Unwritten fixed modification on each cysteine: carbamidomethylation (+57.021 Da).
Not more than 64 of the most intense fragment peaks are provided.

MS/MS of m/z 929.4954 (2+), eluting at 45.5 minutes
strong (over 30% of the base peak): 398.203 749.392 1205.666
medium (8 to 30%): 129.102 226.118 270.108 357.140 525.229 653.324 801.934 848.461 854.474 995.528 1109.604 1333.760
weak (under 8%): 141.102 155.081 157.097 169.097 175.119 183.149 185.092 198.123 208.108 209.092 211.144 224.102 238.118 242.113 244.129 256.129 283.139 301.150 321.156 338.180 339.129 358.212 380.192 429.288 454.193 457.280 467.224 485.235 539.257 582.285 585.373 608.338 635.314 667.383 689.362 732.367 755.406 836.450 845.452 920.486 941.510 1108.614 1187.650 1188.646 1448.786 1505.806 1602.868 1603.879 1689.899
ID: APSPGDKPIFVPLSNYR
Certainty: 99%
Theoretical neutral mass: 1856.9785 Da; Error: -1.2 ppm; Share of listed intensity explained: 87%; Bonds covered: 13 of 16; Protein's organism: Homo sapiens; Observed mass: 1856.976 Da
Fragment ions: {"y10": 1205.666, "y6": 749.392, "int(PGDK)": 398.203, "int(PGD)": 270.108, "y8": 995.528, "y14(2+)": 801.934, "y7": 848.461, "y11": 1333.760, "b6": 525.229, "b7": 653.324, "int(SPGD)": 357.140, "b11": 1109.604, "y9": 1108.614, "int(DK)": 244.129, "b8-18": 732.367, "b3": 256.129, "y15(2+)": 845.452, "a2": 141.102, "int(PGDKPI)": 608.338, "y11(2+)": 667.383, "int(PIF)": 358.212, "b2": 169.097, "int(PI-28)": 183.149, "b3-18": 238.118, "y4": 539.257, "y15": 1689.899, "b12-18": 1188.646, "y15-18(2+)": 836.450, "y13": 1505.806, "int(PG)": 155.081, "int(PSPGD)": 454.193, "parent-18(2+)": 920.486, "int(PS)": 185.092, "int(PI)": 211.144, "y1": 175.119, "y14+i": 1603.879, "int(SPG-18)": 224.102, "y14": 1602.868, "int(PSPGDK)": 582.285, "y10-18": 1187.650, "int(GDK)": 301.150, "int(PS-28)": 157.097, "int(PIFV)": 457.280, "int(SPG)": 242.113, "y12": 1448.786, "y2": 338.180, "b7-18": 635.314, "y2-17": 321.156}

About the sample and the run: Sample from Homo sapiens. The data were collected using HCD fragmentation.